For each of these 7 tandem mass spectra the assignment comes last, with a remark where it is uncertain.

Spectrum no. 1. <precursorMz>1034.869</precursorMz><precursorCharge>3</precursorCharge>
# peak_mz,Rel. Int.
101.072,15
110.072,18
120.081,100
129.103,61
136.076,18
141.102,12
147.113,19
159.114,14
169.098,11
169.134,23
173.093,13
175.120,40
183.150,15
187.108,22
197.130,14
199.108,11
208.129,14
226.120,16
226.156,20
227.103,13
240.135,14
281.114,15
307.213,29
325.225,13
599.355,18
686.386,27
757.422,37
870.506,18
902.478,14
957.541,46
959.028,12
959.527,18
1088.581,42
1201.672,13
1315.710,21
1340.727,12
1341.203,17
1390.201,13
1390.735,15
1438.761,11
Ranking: {"KPVGGVGS[+79.9663]RPGTAGTAAGSVNLMSLASPEVVR": 0.35, "KPVGGVGSRPGTAGTAAGS[+79.9663]VNLMSLASPEVVR": 0.25, "KPVGGVGSRPGTAGT[+79.9663]AAGSVNLMSLASPEVVR": 0.15, "KPVGGVGSRPGT[+79.9663]AGTAAGSVNLMSLASPEVVR": 0.15}
Positional isomers that this scan does not fully resolve.
Measured neutral mass: 3101.585 Da
Peak assignments (top candidate):
- int(SV-CO), 159.114
- int(SV-H2O), 169.098
- int(PV-CO), 169.134
- int(TA), 173.093
- y1, 175.120
- int(SV), 187.108
- int(PV), 197.130
- int(PE-CO), 199.108
- b2, 226.156
- int(PE), 227.103
- b3-H2O, 307.213
- b3, 325.225
- y5, 599.355
- y6, 686.386
- y7, 757.422
- y8, 870.506
- b21-H3PO4 2+, 902.478
- y9, 957.541
- b22-H3PO4 2+, 959.028
- b22-H3PO4 2+ iso1, 959.527
- y10, 1088.581
- y11, 1201.672
- y12, 1315.710
- y31-H3PO4 2+, 1438.761

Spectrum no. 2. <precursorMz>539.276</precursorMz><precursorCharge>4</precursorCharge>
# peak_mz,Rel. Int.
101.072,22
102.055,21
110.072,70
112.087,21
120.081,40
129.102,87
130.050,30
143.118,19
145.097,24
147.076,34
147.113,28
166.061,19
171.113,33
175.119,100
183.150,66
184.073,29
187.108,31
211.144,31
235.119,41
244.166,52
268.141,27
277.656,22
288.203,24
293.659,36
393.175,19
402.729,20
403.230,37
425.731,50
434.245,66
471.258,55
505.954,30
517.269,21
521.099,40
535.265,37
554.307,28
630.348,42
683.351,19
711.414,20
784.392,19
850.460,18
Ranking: {"KAEAAPLPPDT[+79.9663]PSKAQDLPK": 0.50, "KAEAAPLPPDTPS[+79.9663]KAQDLPK": 0.10, "another sequence or form": 0.40}
Positional isomers that this scan does not fully resolve.
Measured neutral mass: 2153.075 Da
Peak assignments (top candidate):
- imm(Q), 101.072
- imm(E), 102.055
- y1-H2O, 129.102
- y1, 147.113
- y2, 244.166
- b5, 471.258

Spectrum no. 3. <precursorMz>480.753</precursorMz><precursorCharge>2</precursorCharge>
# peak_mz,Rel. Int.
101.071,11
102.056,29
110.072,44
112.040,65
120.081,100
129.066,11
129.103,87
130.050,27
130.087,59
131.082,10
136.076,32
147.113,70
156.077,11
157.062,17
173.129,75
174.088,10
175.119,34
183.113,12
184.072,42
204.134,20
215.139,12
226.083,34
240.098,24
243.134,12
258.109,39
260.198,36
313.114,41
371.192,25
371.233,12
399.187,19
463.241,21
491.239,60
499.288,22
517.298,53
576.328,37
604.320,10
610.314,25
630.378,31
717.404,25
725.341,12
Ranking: {"[+42.0106]-SNSLEQLK": 0.99}
Bond coverage: 6 of 7; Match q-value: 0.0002; Measured neutral mass: 959.491 Da
Peak assignments:
- imm(Q), 101.071
- a1, 102.056
- y1-H2O, 129.103
- b1, 130.050
- y1-NH3, 130.087
- y1, 147.113
- b2-H2O, 226.083
- y2, 260.198
- b3-H2O, 313.114
- int(LEQ), 371.192
- y3-NH3, 371.233
- y4-H2O, 499.288
- y4, 517.298
- y5, 630.378
- y6, 717.404

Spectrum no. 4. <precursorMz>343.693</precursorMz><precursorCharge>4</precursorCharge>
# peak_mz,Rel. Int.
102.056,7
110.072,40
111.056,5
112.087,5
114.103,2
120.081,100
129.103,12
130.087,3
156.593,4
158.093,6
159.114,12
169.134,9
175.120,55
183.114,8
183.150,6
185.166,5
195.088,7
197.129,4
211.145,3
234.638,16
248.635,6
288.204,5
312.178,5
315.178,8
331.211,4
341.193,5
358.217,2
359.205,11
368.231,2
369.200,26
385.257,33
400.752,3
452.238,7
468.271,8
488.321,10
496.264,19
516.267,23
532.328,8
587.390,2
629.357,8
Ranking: {"KKGNESVLFGHR": 0.99}
Bond coverage: 6 of 11; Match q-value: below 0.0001; Measured neutral mass: 1370.743 Da
Peak assignments:
- imm(E), 102.056
- imm(H), 110.072
- imm(R-NH3), 112.087
- imm(F), 120.081
- b2 2+, 129.103
- y2 2+, 156.593
- y1-NH3, 158.093
- y1, 175.120
- int(GH), 195.088
- y2, 312.178
- y5 2+, 315.178
- y3, 369.200
- y4, 516.267
- y5, 629.357

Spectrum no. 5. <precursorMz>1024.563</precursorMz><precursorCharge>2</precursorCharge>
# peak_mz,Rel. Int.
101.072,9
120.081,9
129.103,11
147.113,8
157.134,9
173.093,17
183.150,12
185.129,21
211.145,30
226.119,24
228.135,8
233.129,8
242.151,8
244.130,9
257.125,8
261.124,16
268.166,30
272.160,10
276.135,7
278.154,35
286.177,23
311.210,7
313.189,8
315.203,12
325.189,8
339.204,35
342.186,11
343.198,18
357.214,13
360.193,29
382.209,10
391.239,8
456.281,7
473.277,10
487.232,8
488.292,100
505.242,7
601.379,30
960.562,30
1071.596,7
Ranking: {"IATAVGAQTFQPYVLPLMK": 0.99}
Bond coverage: 10 of 18; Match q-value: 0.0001; Measured neutral mass: 2047.111 Da
Peak assignments:
- imm(Q), 101.072
- imm(F), 120.081
- y1-H2O, 129.103
- y1, 147.113
- a2, 157.134
- int(AT), 173.093
- int(LP-CO), 183.150
- b2, 185.129
- int(LP), 211.145
- int(QP), 226.119
- int(AVG), 228.135
- int(ATA), 244.130
- int(GAQ), 257.125
- y2-NH3, 261.124
- b3-H2O, 268.166
- int(TAV), 272.160
- int(FQ), 276.135
- y2, 278.154
- b3, 286.177
- b4-H2O, 339.204
- int(PLM), 342.186
- int(ATAV), 343.198
- b4, 357.214
- int(PYV), 360.193
- y3, 391.239
- b5, 456.281
- int(PYVL), 473.277
- y4, 488.292
- int(QTFQ), 505.242
- y5, 601.379
- y8, 960.562
- y9-NH3, 1071.596

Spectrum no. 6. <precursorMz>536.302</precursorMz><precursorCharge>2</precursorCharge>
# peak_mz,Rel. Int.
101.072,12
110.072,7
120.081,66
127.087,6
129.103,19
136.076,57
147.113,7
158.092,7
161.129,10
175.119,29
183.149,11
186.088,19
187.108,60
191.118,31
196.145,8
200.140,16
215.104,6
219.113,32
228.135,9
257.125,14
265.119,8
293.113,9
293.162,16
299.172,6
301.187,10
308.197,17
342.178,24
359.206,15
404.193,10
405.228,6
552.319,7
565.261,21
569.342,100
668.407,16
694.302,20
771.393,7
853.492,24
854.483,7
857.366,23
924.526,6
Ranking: {"FAGQVPLPSR": 0.99}
Bond coverage: 6 of 9; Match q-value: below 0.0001; Measured neutral mass: 1070.589 Da
Peak assignments:
- imm(Q), 101.072
- imm(F), 120.081
- y1-NH3, 158.092
- y1, 175.119
- int(GQ), 186.088
- a2, 191.118
- int(QV-CO), 200.140
- b2, 219.113
- int(QV), 228.135
- int(AGQ), 257.125
- int(PLP), 308.197
- y3-NH3, 342.178
- y3, 359.206
- b4, 404.193
- y5-NH3, 552.319
- y5, 569.342
- y6, 668.407
- y8, 853.492
- y9, 924.526

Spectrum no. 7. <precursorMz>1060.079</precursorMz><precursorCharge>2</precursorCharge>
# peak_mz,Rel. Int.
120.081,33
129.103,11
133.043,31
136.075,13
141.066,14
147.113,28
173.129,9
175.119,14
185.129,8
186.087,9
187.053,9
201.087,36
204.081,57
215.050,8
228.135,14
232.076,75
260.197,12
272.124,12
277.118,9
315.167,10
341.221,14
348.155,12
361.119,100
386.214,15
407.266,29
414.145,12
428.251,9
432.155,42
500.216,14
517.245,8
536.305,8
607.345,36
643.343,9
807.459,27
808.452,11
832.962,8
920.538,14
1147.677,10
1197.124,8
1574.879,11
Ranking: {"C[+57.0215]AEALSNLLNLLSIAEFIK": 0.99}
Bond coverage: 11 of 18; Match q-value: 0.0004; Measured neutral mass: 2118.143 Da
Peak assignments:
- imm(F), 120.081
- y1-H2O, 129.103
- a1, 133.043
- y1, 147.113
- int(AL), 185.129
- int(AE), 201.087
- a2, 204.081
- int(NL), 228.135
- b2, 232.076
- y2, 260.197
- int(AEA), 272.124
- int(EF), 277.118
- int(LSN), 315.167
- int(NLL), 341.221
- int(AEF), 348.155
- b3, 361.119
- y3, 407.266
- b4-H2O, 414.145
- int(LSNL), 428.251
- b4, 432.155
- y4, 536.305
- y5, 607.345
- y7, 807.459
- y8, 920.538
- y10, 1147.677

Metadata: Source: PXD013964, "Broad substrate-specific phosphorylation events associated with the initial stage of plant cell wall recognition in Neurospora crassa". Organism of origin: Neurospora crassa. Proteolytic enzyme: trypsin. Measured on Q Exactive.